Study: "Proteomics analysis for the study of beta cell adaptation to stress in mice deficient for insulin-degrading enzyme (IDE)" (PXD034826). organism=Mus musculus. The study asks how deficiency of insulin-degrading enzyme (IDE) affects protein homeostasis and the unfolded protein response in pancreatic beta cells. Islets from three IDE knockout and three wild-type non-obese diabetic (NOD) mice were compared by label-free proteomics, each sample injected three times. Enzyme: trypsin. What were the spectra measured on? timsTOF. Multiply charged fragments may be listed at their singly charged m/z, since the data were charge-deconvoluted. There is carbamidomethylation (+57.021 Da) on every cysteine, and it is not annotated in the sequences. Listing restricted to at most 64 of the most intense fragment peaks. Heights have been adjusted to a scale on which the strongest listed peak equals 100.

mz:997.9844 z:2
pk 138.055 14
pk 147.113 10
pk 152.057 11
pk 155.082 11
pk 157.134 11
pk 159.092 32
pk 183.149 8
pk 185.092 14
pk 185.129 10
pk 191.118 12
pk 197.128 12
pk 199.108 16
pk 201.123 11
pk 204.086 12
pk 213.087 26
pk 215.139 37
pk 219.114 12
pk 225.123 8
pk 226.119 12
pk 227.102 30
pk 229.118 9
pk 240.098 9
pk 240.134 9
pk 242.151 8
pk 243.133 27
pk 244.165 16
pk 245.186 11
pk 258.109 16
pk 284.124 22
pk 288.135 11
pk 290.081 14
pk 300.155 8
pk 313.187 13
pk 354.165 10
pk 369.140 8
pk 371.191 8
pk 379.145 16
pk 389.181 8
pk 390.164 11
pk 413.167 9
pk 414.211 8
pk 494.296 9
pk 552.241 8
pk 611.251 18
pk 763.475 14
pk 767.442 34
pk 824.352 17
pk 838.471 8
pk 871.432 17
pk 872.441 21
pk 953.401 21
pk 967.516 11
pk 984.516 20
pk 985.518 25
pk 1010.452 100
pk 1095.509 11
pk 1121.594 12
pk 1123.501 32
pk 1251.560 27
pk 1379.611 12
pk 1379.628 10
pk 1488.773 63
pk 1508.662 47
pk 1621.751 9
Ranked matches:
1. LGHDESGQEGLQQELELL	99%
Modifications: none
Molecular formula: C84H135N23O33
Error: -2.5 ppm
Explained intensity: 18%
Backbone bonds with an ion: 9 of 17
From protein: Golgb1 protein (Golgb1, B2RWW2)
Position in protein: 961-978
Species: Mus musculus
Order taken from the database: L1-E5, S6-Q8, G10-L11
Labelled peaks:
pk 138.055 14 = ?
pk 147.113 10 = ?
pk 152.057 11 = ?
pk 155.082 11 = ?
pk 157.134 11 = ?
pk 159.092 32 = ?
pk 183.149 8 = ?
pk 185.092 14 = ?
pk 185.129 10 = ?
pk 191.118 12 = ?
pk 197.128 12 = ?
pk 199.108 16 = ?
pk 201.123 11 = ?
pk 204.086 12 = ?
pk 213.087 26 = ?
pk 215.139 37 = ?
pk 219.114 12 = ?
pk 225.123 8 = ?
pk 226.119 12 = ?
pk 227.102 30 = ?
pk 229.118 9 = ?
pk 240.098 9 = ?
pk 240.134 9 = ?
pk 242.151 8 = ?
pk 243.133 27 = ?
pk 244.165 16 = ?
pk 245.186 11 = y2
pk 258.109 16 = ?
pk 284.124 22 = ?
pk 288.135 11 = ?
pk 290.081 14 = ?
pk 300.155 8 = ?
pk 313.187 13 = ?
pk 354.165 10 = ?
pk 369.140 8 = ?
pk 371.191 8 = ?
pk 379.145 16 = ?
pk 389.181 8 = ?
pk 390.164 11 = ?
pk 413.167 9 = ?
pk 414.211 8 = ?
pk 494.296 9 = ?
pk 552.241 8 = b5
pk 611.251 18 = ?
pk 763.475 14 = ?
pk 767.442 34 = ?
pk 824.352 17 = b8
pk 838.471 8 = ?
pk 871.432 17 = ?
pk 872.441 21 = ?
pk 953.401 21 = b9
pk 967.516 11 = ?
pk 984.516 20 = ?
pk 985.518 25 = ?
pk 1010.452 100 = ?
pk 1095.509 11 = a11
pk 1121.594 12 = ?
pk 1123.501 32 = b11
pk 1251.560 27 = b12
pk 1379.611 12 = b13
pk 1379.628 10 = ?
pk 1488.773 63 = ?
pk 1508.662 47 = b14
pk 1621.751 9 = b15